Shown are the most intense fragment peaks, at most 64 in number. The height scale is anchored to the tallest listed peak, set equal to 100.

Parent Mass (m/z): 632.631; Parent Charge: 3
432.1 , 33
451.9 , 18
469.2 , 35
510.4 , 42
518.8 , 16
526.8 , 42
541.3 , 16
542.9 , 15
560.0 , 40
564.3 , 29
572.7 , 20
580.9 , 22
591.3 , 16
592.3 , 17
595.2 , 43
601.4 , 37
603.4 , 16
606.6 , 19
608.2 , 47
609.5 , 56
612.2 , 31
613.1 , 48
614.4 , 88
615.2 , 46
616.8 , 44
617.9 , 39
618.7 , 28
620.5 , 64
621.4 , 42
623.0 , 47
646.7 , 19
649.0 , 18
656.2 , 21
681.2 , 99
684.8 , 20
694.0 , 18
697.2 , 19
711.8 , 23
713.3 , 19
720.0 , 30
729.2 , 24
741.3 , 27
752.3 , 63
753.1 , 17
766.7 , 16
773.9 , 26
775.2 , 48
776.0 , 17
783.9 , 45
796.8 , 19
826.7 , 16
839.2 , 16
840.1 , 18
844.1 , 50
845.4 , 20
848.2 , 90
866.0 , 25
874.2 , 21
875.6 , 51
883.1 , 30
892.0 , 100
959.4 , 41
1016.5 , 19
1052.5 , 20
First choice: LSEQKEEN[Deamidated]GQAGNPEHK
How sure: firm
Also possible: none close
Elemental formula: C77H122N24O32
Share of listed intensity explained: 39%
Bond coverage: 13 of 16
Species: Trichococcus patagoniensis
Residues whose order the peaks leave open: G12-N13, P14-H16
Peak identities:
510.4 y4
681.2 y6
752.3 y7
469.2 y9^2
1052.5 y10
526.8 y10^2
591.3 y11^2
656.2 y12^2
720.0 y13^2
783.9 y14^2
848.2 y15^2
892.0 y16^2
595.2 y16^3
959.4 b8
1016.5 b9
572.7 b10^2
608.2 b11^2
694.0 b13^2
875.6 b16^2

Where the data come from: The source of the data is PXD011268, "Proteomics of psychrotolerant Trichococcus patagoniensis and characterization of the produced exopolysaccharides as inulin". The sample material stems from Trichococcus patagoniensis. Recorded for this sample: strain: DSM 18806T; material: cells; treatment: growth at 0 °C; extract: French press lysate, in-gel tryptic digest; fraction: gel slice b. Protease for the digest: trypsin. Instrument = LTQ Orbitrap; fragmentation = CID. Fragment m/z values are accurate only to about 0.5.